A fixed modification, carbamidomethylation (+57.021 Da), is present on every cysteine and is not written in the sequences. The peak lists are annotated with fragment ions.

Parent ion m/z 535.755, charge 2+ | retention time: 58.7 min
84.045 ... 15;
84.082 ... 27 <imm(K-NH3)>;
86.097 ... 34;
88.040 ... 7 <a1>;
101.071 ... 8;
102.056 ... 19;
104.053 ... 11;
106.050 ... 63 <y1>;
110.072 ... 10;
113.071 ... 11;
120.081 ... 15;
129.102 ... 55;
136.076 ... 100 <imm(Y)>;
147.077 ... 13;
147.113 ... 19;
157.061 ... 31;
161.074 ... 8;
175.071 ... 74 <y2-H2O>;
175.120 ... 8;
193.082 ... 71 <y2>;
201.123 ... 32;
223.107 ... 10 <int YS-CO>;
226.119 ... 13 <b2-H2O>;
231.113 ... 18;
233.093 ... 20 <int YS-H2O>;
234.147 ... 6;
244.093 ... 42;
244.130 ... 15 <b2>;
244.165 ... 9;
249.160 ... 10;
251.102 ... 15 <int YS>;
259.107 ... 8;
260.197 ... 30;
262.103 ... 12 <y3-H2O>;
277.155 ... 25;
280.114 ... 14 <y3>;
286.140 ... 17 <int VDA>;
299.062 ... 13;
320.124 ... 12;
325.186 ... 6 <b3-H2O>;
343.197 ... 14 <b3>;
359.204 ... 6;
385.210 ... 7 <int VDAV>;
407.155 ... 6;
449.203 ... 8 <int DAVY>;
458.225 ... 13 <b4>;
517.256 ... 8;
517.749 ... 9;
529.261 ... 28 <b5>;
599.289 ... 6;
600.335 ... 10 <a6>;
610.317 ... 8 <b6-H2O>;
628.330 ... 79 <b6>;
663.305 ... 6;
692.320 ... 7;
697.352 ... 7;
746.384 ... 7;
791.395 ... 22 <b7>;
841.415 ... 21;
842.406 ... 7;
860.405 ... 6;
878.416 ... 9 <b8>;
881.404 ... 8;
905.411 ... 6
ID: DKVDAVYSSS
Assignment confidence: very high, 99%
Mods: none | Formula: C45H71N11O19 | Theoretical neutral mass: 1069.4928 Da | Share of listed intensity explained: 54% | Bonds covered: 8 of 9 | Protein match: Long-chain-fatty-acid--CoA ligase 1 (FAA1, P30624) | Neutral mass: 1069.495 Da | Order taken from the database: D1-K2

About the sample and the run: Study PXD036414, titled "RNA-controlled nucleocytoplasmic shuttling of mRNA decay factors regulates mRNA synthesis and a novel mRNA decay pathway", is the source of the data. The sample analysed here came from Saccharomyces cerevisiae. Sample conditions: treatment: anti-FLAG pull-down (bait Xrn1-FLAG); extract: SDS-PAGE in-gel tryptic digest. Protein cleavage by trypsin. Fragment spectra were generated by HCD and measured on Q Exactive.